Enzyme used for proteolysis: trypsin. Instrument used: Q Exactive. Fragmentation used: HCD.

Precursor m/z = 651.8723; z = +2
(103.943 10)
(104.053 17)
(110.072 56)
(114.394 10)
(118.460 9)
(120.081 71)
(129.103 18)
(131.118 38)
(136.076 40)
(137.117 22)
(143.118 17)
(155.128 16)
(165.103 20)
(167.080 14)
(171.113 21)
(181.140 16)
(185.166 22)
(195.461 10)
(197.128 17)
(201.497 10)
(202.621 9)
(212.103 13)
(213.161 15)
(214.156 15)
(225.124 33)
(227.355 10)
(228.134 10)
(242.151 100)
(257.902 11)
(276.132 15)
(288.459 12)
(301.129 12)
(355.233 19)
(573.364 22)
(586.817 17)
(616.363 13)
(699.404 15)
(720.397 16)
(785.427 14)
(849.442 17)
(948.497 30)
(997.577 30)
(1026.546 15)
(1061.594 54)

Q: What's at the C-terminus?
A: Lysine (K)

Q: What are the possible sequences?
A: LQIVEM(ox)PLAHK(+8)
Conf.: secure

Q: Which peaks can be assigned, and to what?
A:
242.151,b2
110.072,H immonium
1061.594,y9
225.124,b2-NH3
573.364,y5
137.117,y1-H2O
185.166,IV-CO internal
355.233,b3
849.442,y7
104.053,M immonium
586.817,y10-NH3++
720.397,y6
155.128,y1
213.161,IV internal
214.156,a2